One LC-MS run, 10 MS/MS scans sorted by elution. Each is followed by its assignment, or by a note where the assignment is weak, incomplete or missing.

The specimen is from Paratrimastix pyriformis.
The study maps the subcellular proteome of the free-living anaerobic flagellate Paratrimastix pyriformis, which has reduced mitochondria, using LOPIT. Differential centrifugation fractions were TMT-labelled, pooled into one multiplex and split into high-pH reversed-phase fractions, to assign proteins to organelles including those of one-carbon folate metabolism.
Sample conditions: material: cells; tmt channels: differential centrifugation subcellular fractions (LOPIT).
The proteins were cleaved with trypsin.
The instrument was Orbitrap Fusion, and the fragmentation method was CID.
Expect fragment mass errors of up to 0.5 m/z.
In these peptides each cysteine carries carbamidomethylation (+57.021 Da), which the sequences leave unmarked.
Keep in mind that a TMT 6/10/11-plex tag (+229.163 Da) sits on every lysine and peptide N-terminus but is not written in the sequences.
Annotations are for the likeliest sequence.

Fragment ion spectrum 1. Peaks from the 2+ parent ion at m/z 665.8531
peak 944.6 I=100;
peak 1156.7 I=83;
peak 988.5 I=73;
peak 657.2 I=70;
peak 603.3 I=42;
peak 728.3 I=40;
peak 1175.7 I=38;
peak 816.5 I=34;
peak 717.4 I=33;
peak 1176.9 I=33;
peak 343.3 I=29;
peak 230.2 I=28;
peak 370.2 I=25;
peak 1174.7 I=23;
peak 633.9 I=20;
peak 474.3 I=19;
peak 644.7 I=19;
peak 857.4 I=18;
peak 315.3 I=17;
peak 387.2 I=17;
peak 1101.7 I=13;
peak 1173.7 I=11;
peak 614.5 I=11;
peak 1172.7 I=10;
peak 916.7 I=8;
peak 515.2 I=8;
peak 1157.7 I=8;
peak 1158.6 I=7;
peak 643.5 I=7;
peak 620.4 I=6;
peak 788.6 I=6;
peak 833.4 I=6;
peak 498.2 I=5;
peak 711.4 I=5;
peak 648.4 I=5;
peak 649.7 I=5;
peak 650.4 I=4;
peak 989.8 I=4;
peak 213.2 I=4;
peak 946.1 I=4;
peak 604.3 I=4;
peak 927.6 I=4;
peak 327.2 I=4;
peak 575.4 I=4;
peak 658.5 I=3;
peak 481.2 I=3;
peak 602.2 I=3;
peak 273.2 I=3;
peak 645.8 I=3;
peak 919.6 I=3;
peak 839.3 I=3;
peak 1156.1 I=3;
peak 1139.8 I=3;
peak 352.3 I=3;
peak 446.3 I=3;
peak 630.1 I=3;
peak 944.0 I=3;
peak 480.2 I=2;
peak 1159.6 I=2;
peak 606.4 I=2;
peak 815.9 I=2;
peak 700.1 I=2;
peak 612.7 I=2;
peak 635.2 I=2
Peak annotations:
- 273.2: y2-NH3+
- 315.3: a1+
- 343.3: b1+
- 370.2: y3-NH3+
- 387.2: y3+
- 446.3: a2+
- 474.3: b2+
- 498.2: y4-NH3+
- 515.2: y4+
- 575.4: a3+
- 603.3: b3+
- 604.3: b3+ 13C
- 614.5: y5+
- 657.2: parent-H2O++
- 711.4: y6-NH3+
- 717.4: b4+
- 728.3: y6+
- 788.6: a5+
- 816.5: b5+
- 857.4: y7+
- 916.7: a6+
- 927.6: b6-NH3+
- 944.6: b6+
- 988.5: y8+
- 1156.7: b8+
- 1157.7: b8+ 13C
Possible sequences:
1) IMENVQPDR [99%]
Mods: only the fixed ones | Molecular formula: C53[13C]4H96N15[15N]O18S | Neutral mass: 1329.692 Da

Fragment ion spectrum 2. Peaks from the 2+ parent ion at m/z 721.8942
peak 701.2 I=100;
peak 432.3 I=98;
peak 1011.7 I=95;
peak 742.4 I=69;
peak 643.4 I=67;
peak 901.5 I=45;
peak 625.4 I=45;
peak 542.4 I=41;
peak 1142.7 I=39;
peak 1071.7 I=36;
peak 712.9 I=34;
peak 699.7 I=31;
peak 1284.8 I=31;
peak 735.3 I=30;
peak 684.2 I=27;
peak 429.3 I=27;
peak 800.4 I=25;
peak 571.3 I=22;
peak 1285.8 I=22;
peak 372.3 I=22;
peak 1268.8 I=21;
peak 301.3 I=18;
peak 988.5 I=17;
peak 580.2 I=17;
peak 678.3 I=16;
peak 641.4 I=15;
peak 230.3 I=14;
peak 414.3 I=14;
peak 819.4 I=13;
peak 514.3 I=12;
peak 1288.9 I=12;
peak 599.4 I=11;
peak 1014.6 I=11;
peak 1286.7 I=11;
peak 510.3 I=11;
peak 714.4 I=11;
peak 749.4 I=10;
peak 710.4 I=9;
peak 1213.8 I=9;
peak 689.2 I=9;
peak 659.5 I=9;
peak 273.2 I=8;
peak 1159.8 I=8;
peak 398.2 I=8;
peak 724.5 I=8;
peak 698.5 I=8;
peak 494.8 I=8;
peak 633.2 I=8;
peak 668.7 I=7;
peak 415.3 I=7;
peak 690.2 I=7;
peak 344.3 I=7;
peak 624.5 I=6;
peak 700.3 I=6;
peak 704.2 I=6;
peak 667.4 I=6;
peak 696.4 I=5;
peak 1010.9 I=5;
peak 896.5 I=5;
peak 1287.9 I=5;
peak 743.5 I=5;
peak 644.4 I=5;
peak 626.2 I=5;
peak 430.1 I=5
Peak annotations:
- 273.2: a1+
- 301.3: b1+
- 344.3: a2+
- 372.3: b2+
- 414.3: y3-H2O+
- 429.3: b3+
- 430.1: b3+ 13C
- 432.3: y3+
- 514.3: a4+
- 542.4: b4+
- 625.4: b5-H2O+
- 626.2: b5-H2O+ 13C
- 643.4: b5+
- 644.4: b5+ 13C
- 701.2: y6+
- 712.9: parent-H2O++
- 724.5: b6-H2O+
- 742.4: b6+
- 743.5: b6+ 13C
- 800.4: y7+
- 896.5: b8+
- 901.5: y8+
- 1011.7: b9+
- 1014.6: y9+
- 1071.7: y10+
- 1142.7: y11+
- 1268.8: b11+
Possible sequences:
1) AAGLTVPGDQER [99%]
Mods: only the fixed ones | Molecular formula: C58[13C]4H104N17[15N]O21 | Neutral mass: 1441.774 Da

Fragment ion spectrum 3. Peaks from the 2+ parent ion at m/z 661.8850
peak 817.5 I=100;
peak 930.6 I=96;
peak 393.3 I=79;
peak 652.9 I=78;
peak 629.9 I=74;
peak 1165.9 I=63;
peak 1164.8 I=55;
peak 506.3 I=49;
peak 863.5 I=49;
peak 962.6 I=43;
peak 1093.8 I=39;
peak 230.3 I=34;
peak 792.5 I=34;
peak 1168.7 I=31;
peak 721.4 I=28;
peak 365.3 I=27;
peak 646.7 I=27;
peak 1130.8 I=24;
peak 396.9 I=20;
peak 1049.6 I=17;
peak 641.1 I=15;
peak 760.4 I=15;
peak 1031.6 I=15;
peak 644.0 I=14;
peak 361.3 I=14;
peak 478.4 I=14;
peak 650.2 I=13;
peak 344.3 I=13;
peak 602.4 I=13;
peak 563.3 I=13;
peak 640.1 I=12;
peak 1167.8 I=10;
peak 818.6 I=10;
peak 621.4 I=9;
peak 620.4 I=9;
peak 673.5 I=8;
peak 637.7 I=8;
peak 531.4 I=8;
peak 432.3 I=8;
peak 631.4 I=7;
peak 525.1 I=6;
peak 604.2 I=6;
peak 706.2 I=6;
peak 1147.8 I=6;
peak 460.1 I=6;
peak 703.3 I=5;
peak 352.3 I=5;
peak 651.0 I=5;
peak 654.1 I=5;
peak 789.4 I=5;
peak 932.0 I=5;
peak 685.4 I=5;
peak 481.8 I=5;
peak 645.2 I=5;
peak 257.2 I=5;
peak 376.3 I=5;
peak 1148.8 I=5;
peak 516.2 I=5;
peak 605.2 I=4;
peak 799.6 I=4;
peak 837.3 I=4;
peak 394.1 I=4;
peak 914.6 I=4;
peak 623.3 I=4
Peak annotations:
- 344.3: y3-NH3+
- 361.3: y3+
- 365.3: a1+
- 393.3: b1+
- 394.1: b1+ 13C
- 478.4: a2+
- 506.3: b2+
- 531.4: y5+
- 563.3: b3+
- 602.4: y6+
- 650.2: b4+
- 652.9: parent-H2O++
- 673.5: y7+
- 721.4: b5+
- 760.4: y8+
- 792.5: b6+
- 799.6: y9-H2O+
- 817.5: y9+
- 818.6: y9+ 13C
- 863.5: b7+
- 930.6: y10+
- 962.6: b8+
- 1031.6: b9-H2O+
- 1049.6: b9+
Possible sequences:
1) YIGSAAAVSVR [99%]
Mods: only the fixed ones | Molecular formula: C56[13C]4H100N15[15N]O17 | Neutral mass: 1321.755 Da

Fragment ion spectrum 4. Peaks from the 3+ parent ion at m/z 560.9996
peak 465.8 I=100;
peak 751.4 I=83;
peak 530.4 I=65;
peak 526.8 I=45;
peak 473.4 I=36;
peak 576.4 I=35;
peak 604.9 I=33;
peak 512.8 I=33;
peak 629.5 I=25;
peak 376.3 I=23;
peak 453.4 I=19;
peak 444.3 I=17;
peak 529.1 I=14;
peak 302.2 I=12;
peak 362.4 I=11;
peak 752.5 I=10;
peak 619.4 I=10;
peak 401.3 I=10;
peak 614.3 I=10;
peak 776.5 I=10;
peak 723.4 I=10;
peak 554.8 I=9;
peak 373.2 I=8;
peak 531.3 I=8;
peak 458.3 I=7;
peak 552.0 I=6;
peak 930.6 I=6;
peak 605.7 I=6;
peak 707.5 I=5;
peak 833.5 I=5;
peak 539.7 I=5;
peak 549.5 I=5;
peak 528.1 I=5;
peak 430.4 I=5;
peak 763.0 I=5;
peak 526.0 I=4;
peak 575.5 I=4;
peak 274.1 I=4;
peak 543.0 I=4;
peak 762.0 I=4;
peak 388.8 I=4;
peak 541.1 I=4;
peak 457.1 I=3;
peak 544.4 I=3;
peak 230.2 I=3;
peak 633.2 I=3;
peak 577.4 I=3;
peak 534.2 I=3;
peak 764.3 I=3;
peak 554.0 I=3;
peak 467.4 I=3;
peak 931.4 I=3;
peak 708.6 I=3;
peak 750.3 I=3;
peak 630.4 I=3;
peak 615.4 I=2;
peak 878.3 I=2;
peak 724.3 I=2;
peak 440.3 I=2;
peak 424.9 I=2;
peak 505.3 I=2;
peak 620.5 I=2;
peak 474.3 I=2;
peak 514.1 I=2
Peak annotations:
- 376.3: y1+
- 424.9: b6++
- 444.3: b2+
- 453.4: b7++
- 465.8: y7++
- 473.4: y2+
- 474.3: y2+ 13C
- 526.8: b8++
- 530.4: y3+
- 531.3: y3+ 13C
- 576.4: b9++
- 604.9: b10++
- 614.3: b4+
- 615.4: b4+ 13C
- 619.4: y10++
- 629.5: y4+
- 630.4: y4+ 13C
- 723.4: a5+
- 751.4: b5+
- 752.5: b5+ 13C
- 776.5: y5+
- 833.5: y6+
- 930.6: y7+
- 931.4: y7+ 13C
Possible sequences:
1) VDLGHPGFVGPK [99%]
Mods: only the fixed ones | Molecular formula: C73[13C]8H127N17[15N]2O19 | Neutral mass: 1679.977 Da

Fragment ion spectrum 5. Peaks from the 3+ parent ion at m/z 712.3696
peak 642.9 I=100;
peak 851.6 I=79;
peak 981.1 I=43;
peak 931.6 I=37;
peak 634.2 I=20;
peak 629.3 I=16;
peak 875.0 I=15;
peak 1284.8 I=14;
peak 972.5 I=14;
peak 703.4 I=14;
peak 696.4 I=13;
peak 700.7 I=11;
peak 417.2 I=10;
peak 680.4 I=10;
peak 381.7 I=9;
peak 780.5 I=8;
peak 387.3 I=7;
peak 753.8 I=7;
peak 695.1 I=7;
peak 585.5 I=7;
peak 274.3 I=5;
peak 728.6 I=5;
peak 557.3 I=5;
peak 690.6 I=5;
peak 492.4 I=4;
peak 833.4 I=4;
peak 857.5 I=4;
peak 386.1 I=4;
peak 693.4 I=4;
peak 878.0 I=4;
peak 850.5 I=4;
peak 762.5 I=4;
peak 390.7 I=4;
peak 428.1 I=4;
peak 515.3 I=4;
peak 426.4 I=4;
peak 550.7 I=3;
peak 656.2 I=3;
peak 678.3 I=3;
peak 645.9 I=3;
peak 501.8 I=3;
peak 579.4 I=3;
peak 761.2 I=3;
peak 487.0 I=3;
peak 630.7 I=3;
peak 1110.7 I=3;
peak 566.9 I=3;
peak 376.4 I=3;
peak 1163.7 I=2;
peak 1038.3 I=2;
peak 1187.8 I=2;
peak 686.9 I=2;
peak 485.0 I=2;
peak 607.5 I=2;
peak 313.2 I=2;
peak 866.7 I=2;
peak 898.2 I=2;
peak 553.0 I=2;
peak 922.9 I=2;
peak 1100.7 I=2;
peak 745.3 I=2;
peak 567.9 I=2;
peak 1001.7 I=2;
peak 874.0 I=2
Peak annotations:
- 274.3: y2+
- 387.3: y3+
- 487.0: y8++
- 492.4: b2+
- 515.3: y4+
- 579.4: b3+
- 629.3: y5+
- 634.2: y11-H2O++
- 642.9: y11++
- 693.4: b4+
- 728.6: y6+
- 762.5: b5-H2O+
- 780.5: b5+
- 851.6: b6+
- 857.5: y7+
- 875.0: b14++
- 931.6: b15++
- 972.5: y8+
- 981.1: b16++
- 1100.7: y9+
- 1163.7: b9+
- 1187.8: y10+
- 1284.8: y11+
Possible sequences:
1) YVSNSAPSQDEVNQLVR [99%]
Mods: only the fixed ones | Molecular formula: C88[13C]4H148N25[15N]O32 | Neutral mass: 2134.087 Da

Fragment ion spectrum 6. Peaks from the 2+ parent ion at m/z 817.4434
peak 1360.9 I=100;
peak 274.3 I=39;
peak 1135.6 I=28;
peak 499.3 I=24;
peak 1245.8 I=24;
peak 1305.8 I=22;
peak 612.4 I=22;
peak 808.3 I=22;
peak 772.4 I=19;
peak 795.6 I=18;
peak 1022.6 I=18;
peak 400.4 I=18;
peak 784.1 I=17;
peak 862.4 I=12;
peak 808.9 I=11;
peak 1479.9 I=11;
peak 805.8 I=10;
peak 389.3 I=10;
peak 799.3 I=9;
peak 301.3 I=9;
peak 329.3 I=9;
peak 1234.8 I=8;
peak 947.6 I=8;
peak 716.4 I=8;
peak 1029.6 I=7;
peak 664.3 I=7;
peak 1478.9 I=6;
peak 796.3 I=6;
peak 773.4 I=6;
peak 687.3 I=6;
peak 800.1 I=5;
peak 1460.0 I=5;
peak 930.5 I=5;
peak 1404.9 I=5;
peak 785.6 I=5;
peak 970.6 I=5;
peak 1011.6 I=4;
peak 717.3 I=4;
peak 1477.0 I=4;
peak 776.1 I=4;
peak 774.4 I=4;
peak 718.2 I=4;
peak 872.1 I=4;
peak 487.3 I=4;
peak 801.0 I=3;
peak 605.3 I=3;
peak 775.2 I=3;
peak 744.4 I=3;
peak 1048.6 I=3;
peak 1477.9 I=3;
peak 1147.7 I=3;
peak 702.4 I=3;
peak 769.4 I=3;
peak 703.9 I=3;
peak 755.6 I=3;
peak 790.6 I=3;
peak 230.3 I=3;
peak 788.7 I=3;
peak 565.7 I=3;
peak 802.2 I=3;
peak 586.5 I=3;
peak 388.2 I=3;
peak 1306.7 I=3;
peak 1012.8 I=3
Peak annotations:
- 274.3: y2+
- 301.3: a1+
- 329.3: b1+
- 389.3: y3+
- 400.4: b2+
- 487.3: y4-NH3+
- 499.3: b3+
- 605.3: y5+
- 612.4: b4+
- 772.4: b5+
- 773.4: b5+ 13C
- 805.8: y7+
- 808.3: parent-H2O++
- 862.4: y8+
- 930.5: b7+
- 1011.6: b8-H2O+
- 1012.8: b8-H2O+ 13C
- 1022.6: y9+
- 1029.6: b8+
- 1135.6: y10+
- 1234.8: y11+
- 1245.8: b10+
- 1305.8: y12+
- 1306.7: y12+ 13C
- 1360.9: b11+
- 1460.0: b12+
Possible sequences:
1) VAVLCGTVTDDVR [99%]
Mods: only the fixed ones | Molecular formula: C66[13C]4H121N18[15N]O23S | Neutral mass: 1632.872 Da

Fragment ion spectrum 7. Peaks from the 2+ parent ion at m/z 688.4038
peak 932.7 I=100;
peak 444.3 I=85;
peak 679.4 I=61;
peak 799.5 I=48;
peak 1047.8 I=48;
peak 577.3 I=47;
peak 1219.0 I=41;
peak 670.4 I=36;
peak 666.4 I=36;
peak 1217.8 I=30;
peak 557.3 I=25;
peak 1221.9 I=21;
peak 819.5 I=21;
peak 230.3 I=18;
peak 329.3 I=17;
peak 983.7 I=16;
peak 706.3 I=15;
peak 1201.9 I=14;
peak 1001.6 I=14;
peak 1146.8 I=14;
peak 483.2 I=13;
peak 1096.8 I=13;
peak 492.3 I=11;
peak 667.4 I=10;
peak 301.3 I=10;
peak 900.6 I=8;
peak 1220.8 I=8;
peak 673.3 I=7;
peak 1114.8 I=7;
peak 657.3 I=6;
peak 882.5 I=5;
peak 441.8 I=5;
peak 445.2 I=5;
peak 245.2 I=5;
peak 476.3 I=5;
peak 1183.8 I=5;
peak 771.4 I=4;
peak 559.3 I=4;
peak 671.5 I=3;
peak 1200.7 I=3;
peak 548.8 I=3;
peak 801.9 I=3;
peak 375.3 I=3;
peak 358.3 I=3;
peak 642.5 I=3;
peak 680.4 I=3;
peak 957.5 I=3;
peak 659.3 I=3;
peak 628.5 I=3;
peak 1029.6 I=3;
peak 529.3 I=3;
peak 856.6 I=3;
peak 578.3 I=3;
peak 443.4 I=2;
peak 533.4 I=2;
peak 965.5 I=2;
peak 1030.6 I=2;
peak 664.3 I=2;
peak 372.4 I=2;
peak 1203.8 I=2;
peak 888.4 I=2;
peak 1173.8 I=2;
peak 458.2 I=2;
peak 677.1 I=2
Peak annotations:
- 245.2: y2-NH3+
- 301.3: a1+
- 329.3: b1+
- 358.3: y3-NH3+
- 375.3: y3+
- 444.3: b2+
- 445.2: b2+ 13C
- 458.2: y4-H2O+
- 476.3: y4+
- 529.3: a3+
- 557.3: b3+
- 559.3: y5-H2O+
- 577.3: y5+
- 578.3: y5+ 13C
- 642.5: a4+
- 670.4: b4+
- 671.5: b4+ 13C
- 679.4: parent-H2O++
- 706.3: y6+
- 799.5: b5+
- 819.5: y7+
- 882.5: b6-H2O+
- 900.6: b6+
- 932.7: y8+
- 983.7: b7-H2O+
- 1001.6: b7+
- 1029.6: y9-H2O+
- 1047.8: y9+
- 1096.8: b8-H2O+
- 1114.8: b8+
- 1183.8: b9-H2O+
- 1201.9: b9+
Possible sequences:
1) VDLIETTISR [99%]
Mods: only the fixed ones | Molecular formula: C57[13C]4H107N14[15N]O20 | Neutral mass: 1374.793 Da

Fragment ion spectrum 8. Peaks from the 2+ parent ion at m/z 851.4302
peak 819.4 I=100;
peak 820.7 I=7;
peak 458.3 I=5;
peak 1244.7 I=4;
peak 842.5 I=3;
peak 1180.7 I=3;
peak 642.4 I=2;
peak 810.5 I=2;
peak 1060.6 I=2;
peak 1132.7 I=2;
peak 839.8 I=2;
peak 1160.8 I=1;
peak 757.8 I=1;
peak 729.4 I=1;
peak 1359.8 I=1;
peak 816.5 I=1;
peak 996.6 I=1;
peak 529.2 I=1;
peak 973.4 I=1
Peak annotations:
- 458.3: b2+
- 642.4: b4+
- 816.5: b6+
- 842.5: parent-H2O++
- 1244.7: y12+
Possible sequences:
1) LDALSSMGGVM[+15.9949]GYR [75%]
2) LDALSSM[+15.9949]GGVMGYR [15%]
Neutral mass: 1700.846 Da

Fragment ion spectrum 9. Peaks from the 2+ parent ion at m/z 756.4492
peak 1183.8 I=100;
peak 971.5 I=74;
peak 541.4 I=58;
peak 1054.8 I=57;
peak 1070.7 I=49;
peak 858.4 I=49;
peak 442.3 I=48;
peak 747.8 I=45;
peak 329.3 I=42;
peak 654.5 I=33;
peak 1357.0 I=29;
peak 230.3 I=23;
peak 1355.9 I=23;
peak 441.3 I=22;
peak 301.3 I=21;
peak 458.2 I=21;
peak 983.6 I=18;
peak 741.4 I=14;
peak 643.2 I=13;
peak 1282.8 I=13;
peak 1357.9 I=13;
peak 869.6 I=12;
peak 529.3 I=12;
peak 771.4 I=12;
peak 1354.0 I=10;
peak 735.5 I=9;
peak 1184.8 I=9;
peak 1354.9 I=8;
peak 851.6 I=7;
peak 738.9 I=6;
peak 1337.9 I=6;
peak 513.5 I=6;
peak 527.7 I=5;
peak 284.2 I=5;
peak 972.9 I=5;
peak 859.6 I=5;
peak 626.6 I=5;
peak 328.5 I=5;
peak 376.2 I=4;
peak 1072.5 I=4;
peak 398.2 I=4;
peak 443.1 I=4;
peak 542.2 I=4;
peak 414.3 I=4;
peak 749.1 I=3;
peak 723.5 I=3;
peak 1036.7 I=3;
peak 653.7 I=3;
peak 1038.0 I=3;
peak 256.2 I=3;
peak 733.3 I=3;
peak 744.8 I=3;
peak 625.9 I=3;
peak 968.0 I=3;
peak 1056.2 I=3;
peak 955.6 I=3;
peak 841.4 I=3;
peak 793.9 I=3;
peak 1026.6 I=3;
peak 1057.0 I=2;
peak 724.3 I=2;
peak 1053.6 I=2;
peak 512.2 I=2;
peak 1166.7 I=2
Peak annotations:
- 301.3: a1+
- 329.3: b1+
- 414.3: a2+
- 441.3: y3-NH3+
- 442.3: b2+
- 458.2: y3+
- 513.5: a3+
- 529.3: y4+
- 541.4: b3+
- 542.2: b3+ 13C
- 626.6: a4+
- 643.2: y5+
- 654.5: b4+
- 723.5: b5-H2O+
- 741.4: b5+
- 747.8: parent-H2O++
- 771.4: y6+
- 841.4: y7-NH3+
- 851.6: b6-H2O+
- 858.4: y7+
- 859.6: y7+ 13C
- 869.6: b6+
- 971.5: y8+
- 983.6: b7+
- 1026.6: a8+
- 1036.7: b8-H2O+
- 1053.6: y9-NH3+
- 1054.8: b8+
- 1070.7: y9+
- 1166.7: y10-NH3+
- 1183.8: y10+
- 1184.8: y10+ 13C
- 1337.9: b10+
Possible sequences:
1) VLVLSQNAPWR [99%]
Mods: only the fixed ones | Molecular formula: C67[13C]4H115N18[15N]O17 | Neutral mass: 1510.884 Da

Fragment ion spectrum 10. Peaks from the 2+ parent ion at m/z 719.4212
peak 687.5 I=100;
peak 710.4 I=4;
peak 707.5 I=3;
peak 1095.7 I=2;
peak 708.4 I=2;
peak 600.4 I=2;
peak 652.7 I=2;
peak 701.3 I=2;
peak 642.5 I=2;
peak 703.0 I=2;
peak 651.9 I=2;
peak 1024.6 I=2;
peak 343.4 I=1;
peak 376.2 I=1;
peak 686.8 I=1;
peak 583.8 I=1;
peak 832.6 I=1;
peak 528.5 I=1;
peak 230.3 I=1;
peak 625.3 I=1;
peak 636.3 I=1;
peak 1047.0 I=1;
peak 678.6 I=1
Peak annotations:
- 1095.7: y9+
Possible sequences:
1) IASLLEM[+15.9949]LFR [60%]
2) something else [40%]
Neutral mass: 1436.828 Da